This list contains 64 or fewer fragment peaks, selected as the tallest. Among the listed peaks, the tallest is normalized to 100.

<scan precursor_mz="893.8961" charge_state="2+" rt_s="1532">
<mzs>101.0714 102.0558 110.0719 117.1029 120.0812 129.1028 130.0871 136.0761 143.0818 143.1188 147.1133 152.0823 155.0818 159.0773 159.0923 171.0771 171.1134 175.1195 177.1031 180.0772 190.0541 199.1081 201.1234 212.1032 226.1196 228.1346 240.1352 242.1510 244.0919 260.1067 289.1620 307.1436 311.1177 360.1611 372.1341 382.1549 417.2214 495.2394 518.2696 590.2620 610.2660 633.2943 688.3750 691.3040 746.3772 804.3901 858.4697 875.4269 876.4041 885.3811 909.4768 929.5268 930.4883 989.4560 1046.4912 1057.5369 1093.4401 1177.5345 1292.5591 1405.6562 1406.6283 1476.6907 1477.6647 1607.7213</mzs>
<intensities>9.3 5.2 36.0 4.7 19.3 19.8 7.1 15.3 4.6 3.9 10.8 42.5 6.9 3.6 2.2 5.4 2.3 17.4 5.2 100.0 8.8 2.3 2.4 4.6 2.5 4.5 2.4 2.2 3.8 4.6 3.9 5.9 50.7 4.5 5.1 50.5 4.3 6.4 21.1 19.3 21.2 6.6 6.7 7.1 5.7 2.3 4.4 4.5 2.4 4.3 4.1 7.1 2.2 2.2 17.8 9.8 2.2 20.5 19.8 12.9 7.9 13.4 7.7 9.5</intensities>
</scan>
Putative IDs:
1. (ac)-HMALDMGNEIDTQNR - very high
Molecular formula: C71H115N23O27S2
Calculated monoisotopic mass: 1785.7774 Da
Explained intensity: 67%
Protein: Synaptosomal-associated protein 25 (SNAP25, P60880)
Organism: Homo sapiens
Measured neutral mass: 1785.778 Da
Stretches of unproven order: none
Peak annotations:
imm(Q)	101.0714
imm(E)	102.0558
imm(H)	110.0719
a1	152.0823
y1	175.1195
b1	180.0772
int. NE	244.0919
y2	289.1620
b2	311.1177
int. LDM	360.1611
b3	382.1549
y3	417.2214
b4	495.2394
y4	518.2696
b5	610.2660
y5	633.2943
y6	746.3772
y7	875.4269
prec-NH3 2+	885.3811
y8	989.4560
y9	1046.4912
y10	1177.5345
y11	1292.5591
y12	1405.6562
y13	1476.6907
y14	1607.7213

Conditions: The sample was obtained from Homo sapiens. Sample conditions: run type: fraction series; material: post-mortem brain tissue; clinical group: dementia; fraction: ERLIC fraction 10. Enzyme used for proteolysis: trypsin. For these spectra the fragmentation method was HCD.